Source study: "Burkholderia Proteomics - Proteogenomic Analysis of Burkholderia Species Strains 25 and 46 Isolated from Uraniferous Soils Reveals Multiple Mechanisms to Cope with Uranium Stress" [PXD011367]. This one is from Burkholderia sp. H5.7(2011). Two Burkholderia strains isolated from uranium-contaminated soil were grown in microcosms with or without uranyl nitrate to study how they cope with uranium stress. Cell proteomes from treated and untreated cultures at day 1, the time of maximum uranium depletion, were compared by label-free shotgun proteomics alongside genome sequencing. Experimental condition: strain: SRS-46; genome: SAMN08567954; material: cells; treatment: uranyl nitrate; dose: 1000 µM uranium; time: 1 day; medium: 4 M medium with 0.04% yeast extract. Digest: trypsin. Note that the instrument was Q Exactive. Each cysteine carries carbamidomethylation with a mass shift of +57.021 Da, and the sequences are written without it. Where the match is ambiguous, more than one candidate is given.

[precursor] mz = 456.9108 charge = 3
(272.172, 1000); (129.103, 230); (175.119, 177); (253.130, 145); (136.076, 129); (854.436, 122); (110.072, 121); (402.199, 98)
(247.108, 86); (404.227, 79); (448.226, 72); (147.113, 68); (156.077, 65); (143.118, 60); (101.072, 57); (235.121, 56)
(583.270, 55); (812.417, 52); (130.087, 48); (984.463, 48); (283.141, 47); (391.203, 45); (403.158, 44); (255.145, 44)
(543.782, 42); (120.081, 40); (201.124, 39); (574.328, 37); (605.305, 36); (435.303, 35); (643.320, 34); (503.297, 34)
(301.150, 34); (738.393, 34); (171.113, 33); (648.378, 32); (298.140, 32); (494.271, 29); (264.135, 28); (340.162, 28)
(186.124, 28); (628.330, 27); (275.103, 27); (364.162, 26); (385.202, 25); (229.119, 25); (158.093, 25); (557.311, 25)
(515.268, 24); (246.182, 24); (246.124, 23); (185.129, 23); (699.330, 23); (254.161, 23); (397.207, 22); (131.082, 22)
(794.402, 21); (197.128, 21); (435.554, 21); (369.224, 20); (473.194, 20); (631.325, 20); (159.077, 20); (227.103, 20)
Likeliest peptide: IDGKTPEAVADPR (99%)
Mods: none; Molecular formula: C58H97N17O21; Intensity explained: 44%; Backbone bonds with an ion: 5 of 12; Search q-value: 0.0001
Fragment ions:
  175.119 y1
  272.172 y2
  557.311 y5
  854.436 y8
  229.119 b2
  812.417 b8
  158.093 y1-NH3
  254.161 y2-H2O
  255.145 y2-NH3
  397.207 b4-NH3
  794.402 b8-H2O
  201.124 a2
  298.140 internal-PEA
  301.150 internal-DGK
  402.199 internal-DGKT
  583.270 internal-PEAVAD
Probably mixed in: KAMQTAYAVSAAR (3+, m/z 456.58): y4 404.227, y5 503.297, y6 574.328, b6 631.325